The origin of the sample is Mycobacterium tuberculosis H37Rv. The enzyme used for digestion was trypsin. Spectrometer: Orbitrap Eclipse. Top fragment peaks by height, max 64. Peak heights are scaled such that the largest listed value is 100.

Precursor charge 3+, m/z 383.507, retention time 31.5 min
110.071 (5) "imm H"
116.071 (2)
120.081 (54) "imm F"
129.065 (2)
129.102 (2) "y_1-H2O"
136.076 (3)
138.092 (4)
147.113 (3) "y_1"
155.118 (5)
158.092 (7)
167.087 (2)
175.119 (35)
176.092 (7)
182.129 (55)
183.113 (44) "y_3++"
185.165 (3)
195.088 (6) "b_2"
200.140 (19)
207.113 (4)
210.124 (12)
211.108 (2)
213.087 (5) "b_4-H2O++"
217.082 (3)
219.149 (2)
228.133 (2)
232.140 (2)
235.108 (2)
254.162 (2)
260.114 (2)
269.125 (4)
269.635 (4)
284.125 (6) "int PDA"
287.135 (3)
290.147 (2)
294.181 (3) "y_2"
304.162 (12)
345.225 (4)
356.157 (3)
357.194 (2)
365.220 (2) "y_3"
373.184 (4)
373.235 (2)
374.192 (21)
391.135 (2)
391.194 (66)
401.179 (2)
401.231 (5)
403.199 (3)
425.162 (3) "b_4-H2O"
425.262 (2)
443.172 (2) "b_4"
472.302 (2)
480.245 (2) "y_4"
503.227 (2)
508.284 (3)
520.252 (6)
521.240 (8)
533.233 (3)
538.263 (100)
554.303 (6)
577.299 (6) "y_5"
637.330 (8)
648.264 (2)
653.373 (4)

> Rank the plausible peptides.
HGM[+15.9949]TEPDAFK [99%]

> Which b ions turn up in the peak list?
b2 and b4.